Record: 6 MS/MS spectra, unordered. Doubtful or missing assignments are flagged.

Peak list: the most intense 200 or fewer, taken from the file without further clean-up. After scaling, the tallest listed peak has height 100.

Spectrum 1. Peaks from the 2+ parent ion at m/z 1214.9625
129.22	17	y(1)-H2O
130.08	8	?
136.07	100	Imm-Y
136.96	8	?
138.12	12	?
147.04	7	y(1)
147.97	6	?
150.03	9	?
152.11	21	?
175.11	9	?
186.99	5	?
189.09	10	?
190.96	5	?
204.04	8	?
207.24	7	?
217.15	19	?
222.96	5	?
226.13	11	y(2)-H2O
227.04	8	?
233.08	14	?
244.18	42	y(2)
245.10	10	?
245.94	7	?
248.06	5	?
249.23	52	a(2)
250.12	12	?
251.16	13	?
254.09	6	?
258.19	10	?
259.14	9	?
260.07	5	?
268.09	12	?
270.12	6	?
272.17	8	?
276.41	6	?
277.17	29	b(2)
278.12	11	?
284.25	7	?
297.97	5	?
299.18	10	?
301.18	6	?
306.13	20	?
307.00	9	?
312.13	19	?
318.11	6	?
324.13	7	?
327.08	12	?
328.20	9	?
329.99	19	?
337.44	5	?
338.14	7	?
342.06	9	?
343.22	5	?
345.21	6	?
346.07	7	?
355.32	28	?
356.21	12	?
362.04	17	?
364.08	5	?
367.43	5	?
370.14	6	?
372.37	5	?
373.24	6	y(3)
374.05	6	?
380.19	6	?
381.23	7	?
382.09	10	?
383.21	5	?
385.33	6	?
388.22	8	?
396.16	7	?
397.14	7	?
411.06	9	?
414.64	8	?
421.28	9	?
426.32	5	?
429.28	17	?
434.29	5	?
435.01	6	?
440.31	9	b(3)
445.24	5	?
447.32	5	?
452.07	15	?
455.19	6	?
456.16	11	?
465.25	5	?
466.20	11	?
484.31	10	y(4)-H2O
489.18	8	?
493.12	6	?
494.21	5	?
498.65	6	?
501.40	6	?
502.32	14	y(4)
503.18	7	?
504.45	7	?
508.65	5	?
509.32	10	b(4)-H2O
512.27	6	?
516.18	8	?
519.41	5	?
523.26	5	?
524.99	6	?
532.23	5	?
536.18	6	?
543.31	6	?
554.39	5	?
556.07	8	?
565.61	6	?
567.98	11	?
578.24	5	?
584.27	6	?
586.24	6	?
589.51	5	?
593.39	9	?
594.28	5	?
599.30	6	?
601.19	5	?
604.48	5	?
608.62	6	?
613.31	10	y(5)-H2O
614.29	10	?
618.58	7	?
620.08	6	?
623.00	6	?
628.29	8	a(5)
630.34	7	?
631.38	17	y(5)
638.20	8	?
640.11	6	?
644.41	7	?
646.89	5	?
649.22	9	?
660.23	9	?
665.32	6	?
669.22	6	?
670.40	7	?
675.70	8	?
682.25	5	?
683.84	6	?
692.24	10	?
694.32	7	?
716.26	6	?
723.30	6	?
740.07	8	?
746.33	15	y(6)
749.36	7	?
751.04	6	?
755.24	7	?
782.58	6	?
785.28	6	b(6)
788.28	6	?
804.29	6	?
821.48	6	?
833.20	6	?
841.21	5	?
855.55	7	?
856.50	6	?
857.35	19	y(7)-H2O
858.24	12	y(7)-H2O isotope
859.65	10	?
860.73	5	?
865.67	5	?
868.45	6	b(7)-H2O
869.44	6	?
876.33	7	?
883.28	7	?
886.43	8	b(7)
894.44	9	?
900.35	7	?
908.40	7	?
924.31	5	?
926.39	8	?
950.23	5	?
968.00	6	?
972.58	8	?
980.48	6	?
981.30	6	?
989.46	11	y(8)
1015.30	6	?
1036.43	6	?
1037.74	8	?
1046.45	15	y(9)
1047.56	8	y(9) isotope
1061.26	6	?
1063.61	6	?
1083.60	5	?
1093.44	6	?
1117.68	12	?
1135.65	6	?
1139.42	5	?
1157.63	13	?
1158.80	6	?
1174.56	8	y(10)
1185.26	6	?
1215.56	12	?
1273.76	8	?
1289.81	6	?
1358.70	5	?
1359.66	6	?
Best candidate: IYYSEETSS(+79.97)DQGNEDEEEPK
Conf.: 50%
Next best: IYYSEETS(+79.97)SDQGNEDEEEPK (35%); IYYSEET(+79.97)SSDQGNEDEEEPK (5%); IYYS(+79.97)EETSSDQGNEDEEEPK (5%)

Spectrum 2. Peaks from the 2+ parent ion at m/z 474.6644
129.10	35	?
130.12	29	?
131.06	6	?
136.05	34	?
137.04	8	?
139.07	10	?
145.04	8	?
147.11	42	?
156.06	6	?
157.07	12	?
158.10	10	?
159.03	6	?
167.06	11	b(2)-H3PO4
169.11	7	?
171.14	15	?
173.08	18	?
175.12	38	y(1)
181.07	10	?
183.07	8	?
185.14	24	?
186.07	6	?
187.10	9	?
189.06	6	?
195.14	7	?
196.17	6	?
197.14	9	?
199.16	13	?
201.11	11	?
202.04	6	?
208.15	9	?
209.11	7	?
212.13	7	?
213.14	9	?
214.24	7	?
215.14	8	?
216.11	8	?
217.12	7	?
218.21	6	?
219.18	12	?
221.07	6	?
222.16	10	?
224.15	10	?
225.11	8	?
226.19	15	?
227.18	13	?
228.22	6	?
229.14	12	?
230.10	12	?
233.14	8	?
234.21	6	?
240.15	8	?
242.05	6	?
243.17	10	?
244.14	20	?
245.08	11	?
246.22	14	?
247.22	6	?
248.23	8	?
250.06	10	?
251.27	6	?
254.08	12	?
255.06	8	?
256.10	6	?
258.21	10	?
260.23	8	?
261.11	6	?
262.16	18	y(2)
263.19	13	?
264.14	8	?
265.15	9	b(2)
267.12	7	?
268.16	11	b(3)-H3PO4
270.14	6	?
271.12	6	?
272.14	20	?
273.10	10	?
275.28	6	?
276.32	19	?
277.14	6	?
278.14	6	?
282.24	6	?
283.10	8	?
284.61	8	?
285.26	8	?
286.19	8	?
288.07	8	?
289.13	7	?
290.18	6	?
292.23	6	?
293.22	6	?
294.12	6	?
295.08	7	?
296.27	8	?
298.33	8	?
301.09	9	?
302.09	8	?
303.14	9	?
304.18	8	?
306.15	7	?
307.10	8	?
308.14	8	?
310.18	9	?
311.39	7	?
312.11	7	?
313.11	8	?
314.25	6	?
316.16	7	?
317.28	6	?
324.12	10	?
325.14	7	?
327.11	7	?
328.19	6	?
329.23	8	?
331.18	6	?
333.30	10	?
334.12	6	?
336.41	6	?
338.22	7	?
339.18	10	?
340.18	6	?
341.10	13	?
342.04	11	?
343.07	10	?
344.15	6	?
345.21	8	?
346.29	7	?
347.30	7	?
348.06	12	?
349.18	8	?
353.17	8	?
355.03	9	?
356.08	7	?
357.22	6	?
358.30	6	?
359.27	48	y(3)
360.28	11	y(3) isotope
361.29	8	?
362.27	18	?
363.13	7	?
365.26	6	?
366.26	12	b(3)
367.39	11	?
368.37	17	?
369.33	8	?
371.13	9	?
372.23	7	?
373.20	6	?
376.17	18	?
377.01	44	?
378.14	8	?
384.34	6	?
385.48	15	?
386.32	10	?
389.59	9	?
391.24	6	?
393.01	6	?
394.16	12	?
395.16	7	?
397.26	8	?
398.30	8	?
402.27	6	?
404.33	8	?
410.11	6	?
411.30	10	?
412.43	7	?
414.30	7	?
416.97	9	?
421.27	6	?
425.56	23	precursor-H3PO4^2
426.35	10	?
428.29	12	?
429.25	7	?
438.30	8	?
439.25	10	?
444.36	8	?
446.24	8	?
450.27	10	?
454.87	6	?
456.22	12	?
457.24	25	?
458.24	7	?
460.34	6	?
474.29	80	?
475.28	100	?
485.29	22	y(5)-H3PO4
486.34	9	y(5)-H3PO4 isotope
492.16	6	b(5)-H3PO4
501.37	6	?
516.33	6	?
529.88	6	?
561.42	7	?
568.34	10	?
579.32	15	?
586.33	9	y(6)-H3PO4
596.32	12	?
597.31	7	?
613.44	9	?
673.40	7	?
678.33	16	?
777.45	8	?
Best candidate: S(+79.97)PTGS(+79.97)PSR
Conf.: 90%
Next best: S(+79.97)PT(+79.97)GSPSR (5%)

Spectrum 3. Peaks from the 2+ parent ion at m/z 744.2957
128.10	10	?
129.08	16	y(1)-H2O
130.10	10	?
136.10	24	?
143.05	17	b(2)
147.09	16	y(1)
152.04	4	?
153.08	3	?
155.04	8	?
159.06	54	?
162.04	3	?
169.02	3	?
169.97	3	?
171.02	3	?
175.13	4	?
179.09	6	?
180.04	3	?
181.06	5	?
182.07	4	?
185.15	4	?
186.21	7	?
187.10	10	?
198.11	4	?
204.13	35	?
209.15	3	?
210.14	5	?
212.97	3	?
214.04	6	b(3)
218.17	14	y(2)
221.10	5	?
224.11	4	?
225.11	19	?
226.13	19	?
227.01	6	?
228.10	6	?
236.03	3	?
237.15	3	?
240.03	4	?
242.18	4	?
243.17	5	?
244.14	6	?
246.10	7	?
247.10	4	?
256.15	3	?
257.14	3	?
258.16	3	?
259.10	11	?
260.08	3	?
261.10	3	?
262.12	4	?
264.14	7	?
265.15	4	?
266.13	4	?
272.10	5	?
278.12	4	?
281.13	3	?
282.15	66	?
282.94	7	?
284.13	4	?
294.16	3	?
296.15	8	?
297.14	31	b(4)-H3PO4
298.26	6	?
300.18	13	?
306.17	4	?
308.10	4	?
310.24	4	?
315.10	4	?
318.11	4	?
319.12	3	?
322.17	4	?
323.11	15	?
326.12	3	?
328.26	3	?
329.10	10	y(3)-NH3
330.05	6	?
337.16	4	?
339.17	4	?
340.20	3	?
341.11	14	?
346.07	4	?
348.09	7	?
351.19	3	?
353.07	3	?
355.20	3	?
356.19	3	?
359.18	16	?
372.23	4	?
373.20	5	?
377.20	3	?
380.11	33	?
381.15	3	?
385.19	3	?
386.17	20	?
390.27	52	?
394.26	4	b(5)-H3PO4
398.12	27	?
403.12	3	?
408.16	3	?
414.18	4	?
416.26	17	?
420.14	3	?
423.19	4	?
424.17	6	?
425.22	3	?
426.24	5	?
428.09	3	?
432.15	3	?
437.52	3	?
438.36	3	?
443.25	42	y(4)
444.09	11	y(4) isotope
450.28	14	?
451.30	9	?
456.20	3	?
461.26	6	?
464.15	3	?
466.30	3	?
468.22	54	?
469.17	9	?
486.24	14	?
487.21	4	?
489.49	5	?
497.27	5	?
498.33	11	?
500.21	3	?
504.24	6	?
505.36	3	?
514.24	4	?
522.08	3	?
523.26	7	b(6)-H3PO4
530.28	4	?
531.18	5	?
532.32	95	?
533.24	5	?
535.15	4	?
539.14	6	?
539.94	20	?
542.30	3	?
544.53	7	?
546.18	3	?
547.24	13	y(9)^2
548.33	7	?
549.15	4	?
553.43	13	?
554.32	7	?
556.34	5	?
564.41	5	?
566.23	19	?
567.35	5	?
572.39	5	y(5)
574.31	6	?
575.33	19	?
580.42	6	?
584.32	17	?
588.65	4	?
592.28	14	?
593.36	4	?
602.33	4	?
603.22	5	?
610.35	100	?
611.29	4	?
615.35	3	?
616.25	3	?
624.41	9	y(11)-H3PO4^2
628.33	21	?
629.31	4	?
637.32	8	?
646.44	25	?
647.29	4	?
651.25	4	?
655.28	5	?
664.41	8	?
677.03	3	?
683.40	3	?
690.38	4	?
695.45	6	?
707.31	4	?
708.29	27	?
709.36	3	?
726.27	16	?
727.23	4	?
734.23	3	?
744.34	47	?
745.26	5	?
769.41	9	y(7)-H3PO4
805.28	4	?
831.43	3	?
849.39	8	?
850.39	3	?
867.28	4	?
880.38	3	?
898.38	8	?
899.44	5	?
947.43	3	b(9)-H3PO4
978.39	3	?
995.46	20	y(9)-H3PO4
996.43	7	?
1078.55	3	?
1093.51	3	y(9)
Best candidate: AAAT(+79.97)PES(+79.97)QEPQAK
Conf.: 99%

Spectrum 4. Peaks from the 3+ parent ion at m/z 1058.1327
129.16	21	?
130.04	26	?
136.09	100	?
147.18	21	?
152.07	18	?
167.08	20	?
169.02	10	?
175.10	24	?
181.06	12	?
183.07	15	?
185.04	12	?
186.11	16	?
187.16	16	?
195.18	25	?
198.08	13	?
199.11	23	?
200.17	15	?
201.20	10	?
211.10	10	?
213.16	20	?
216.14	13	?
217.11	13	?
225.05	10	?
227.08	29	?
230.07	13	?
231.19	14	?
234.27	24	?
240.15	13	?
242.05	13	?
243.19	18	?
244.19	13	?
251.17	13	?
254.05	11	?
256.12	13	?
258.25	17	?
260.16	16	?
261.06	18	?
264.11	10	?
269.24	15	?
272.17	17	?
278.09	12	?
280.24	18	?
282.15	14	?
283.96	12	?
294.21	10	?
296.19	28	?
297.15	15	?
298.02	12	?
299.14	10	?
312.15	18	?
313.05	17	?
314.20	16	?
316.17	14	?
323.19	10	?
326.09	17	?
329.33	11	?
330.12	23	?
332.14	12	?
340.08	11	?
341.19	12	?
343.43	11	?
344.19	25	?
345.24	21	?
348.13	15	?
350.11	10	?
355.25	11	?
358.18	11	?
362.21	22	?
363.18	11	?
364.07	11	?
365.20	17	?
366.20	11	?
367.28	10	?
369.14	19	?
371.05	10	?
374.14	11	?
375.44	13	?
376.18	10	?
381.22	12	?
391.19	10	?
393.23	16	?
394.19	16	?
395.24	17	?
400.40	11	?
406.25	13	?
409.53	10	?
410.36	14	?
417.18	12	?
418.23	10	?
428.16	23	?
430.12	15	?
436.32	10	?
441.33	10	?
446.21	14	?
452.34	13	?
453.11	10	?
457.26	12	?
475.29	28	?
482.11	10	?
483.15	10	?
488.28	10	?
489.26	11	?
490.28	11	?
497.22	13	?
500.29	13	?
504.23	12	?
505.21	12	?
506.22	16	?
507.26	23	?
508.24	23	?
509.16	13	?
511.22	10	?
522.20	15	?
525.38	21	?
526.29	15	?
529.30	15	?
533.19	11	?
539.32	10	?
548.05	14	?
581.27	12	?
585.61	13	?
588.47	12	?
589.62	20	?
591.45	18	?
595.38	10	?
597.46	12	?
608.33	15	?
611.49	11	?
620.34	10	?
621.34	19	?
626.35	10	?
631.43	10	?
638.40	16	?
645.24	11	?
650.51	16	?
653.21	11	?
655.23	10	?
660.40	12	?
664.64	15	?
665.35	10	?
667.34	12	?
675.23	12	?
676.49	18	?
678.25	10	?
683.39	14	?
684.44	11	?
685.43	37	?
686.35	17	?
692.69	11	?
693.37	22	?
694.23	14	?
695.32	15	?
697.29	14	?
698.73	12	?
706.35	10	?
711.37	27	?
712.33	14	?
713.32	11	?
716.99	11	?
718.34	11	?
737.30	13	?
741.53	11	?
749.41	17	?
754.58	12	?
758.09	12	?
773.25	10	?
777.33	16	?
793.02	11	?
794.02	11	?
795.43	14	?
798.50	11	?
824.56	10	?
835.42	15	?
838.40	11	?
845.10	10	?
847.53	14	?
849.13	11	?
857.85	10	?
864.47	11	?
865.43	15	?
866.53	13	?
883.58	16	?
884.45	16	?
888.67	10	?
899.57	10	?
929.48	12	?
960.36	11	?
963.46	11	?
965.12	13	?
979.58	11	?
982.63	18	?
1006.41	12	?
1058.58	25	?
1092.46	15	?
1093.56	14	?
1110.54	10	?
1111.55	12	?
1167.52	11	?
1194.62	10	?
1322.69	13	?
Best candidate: unassigned

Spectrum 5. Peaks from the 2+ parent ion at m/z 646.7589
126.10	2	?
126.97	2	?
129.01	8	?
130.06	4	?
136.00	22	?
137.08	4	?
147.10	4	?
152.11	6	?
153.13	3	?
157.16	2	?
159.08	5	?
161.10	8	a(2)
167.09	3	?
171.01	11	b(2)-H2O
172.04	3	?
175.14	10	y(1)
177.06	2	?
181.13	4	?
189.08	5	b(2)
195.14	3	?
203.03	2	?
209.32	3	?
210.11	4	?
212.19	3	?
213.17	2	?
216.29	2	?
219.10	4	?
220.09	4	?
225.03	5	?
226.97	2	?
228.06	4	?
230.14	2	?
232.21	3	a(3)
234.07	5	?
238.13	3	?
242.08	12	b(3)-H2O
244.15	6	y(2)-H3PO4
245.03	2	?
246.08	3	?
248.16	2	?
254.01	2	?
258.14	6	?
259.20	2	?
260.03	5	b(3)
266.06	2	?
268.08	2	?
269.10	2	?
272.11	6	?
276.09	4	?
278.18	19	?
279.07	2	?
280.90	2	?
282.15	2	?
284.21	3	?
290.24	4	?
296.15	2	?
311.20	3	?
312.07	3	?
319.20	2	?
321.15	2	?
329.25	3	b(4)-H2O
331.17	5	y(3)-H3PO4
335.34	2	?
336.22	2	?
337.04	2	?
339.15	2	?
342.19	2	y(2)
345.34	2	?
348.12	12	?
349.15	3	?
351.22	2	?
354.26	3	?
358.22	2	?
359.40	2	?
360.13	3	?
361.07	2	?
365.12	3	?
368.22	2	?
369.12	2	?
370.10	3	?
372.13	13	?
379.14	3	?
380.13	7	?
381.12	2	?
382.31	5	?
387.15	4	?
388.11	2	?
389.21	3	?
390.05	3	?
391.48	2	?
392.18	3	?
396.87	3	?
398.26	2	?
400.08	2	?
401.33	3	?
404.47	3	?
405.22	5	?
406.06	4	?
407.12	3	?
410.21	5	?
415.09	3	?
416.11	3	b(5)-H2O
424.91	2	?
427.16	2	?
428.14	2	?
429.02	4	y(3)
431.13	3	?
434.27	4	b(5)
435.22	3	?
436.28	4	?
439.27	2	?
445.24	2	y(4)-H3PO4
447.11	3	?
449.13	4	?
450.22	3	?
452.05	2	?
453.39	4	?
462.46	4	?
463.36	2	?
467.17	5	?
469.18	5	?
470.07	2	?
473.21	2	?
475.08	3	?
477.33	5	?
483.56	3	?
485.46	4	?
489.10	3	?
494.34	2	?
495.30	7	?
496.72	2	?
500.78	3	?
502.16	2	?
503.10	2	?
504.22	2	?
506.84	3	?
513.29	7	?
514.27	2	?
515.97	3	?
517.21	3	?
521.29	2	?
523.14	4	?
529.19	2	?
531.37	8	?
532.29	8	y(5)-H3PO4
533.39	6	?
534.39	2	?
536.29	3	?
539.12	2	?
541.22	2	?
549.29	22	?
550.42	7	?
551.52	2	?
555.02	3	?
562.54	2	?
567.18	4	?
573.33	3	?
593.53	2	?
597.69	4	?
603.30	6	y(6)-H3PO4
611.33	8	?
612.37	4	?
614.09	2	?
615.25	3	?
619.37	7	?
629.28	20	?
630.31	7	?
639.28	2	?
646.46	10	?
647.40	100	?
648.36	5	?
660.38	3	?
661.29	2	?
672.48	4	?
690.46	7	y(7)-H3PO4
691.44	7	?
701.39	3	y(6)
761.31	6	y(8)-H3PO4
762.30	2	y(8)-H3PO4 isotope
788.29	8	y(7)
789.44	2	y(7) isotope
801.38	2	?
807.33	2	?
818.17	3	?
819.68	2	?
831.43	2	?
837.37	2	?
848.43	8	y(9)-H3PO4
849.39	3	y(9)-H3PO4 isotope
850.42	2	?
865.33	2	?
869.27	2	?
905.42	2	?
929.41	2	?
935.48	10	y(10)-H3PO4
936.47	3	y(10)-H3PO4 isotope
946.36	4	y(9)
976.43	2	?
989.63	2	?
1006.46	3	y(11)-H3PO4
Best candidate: TSASSASASNSS(+79.97)R
Conf.: 70%
Next best: TSASSASASNS(+79.97)SR (25%)

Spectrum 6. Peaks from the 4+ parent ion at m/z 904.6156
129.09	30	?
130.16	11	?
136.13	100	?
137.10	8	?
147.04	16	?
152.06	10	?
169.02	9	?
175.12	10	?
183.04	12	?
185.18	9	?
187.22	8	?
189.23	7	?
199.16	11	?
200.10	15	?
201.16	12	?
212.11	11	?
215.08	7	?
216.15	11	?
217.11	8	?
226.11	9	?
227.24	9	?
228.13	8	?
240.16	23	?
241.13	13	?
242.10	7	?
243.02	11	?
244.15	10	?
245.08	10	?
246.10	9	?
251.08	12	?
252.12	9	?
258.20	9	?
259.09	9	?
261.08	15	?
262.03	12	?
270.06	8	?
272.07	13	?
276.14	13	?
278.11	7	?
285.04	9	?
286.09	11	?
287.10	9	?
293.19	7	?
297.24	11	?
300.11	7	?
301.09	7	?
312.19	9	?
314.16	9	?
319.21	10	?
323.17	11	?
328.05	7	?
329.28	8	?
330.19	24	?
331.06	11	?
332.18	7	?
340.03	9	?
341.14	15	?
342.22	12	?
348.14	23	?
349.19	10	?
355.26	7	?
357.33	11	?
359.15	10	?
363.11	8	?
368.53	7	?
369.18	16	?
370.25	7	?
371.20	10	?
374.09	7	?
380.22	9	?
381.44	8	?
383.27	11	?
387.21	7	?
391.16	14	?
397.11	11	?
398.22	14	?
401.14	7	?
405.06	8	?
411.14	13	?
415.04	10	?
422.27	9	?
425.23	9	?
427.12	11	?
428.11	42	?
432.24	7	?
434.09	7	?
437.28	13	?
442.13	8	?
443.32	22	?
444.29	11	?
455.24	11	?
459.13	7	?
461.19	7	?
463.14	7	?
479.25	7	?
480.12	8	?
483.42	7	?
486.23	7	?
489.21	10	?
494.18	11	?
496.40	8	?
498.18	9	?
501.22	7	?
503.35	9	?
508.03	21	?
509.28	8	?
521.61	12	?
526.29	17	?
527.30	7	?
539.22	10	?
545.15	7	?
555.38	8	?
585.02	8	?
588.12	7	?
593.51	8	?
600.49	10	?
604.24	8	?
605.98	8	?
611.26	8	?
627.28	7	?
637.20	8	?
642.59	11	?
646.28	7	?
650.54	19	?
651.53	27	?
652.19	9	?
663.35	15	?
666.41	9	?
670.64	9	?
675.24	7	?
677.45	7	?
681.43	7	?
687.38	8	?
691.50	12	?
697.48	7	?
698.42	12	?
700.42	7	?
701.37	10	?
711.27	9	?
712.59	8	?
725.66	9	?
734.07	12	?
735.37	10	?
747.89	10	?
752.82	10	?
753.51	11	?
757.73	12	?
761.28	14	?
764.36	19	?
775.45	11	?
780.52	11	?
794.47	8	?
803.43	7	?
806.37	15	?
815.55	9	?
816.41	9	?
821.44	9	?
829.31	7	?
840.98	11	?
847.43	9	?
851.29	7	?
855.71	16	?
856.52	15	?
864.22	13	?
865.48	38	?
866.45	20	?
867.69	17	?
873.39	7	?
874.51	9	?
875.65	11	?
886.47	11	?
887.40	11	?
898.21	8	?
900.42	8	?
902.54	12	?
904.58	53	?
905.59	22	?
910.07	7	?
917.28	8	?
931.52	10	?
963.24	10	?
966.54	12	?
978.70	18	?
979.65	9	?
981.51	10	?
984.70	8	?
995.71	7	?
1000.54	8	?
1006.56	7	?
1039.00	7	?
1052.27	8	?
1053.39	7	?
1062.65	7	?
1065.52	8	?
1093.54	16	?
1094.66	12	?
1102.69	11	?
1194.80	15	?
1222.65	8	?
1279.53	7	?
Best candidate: no confident match

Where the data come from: The specimen is from Mus musculus. The instrument in this experiment was Orbitrap Fusion Lumos. Fragment masses are of low resolution, good to about 0.5 m/z.